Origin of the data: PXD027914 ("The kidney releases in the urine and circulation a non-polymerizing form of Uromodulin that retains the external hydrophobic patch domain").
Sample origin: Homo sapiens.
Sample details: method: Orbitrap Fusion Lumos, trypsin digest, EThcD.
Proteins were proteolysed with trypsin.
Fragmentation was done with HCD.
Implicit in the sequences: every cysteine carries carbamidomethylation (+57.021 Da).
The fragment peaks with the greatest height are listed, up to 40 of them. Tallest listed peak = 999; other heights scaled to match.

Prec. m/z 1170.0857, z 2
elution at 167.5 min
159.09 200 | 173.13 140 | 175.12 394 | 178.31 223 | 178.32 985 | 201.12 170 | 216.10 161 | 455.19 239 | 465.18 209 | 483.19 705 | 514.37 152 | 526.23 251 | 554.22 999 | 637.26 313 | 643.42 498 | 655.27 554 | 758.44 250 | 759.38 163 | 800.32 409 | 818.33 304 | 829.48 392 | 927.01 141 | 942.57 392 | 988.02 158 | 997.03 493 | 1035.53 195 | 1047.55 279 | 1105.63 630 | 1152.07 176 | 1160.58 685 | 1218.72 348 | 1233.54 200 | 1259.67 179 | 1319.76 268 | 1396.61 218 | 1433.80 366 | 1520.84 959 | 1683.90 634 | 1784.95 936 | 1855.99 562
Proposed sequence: N[+0.9840]ETHATYSNTLYLADEIIIR as its M+1 isotope
Match confidence: fairly confident
Alternatives: none
Elemental formula: C103H160N26O36
Theoretical neutral mass: 2337.1489 Da
Share of listed intensity explained: 83%
Cleavages seen: 16 of 19
Source protein: Uromodulin (UMOD, P07911)
Species: Homo sapiens
Observed mass: 2338.157 Da (M+1 peak)
Marked peaks: 175.12 y1; 216.10 NT internal; 455.19 a4; 465.18 b4-18; 483.19 b4; 514.37 y4; 526.23 a5; 554.22 b5; 637.26 b6-18; 643.42 y5; 655.27 b6; 758.44 y6; 800.32 b7-18; 818.33 b7; 829.48 y7; 942.57 y8; 988.02 y17-18^2; 997.03 y17^2; 1047.55 y18^2; 1105.63 y9; 1160.58 p-18^2; 1218.72 y10; 1233.54 b11; 1319.76 y11; 1396.61 b12; 1433.80 y12; 1520.84 y13; 1683.90 y14; 1784.95 y15; 1855.99 y16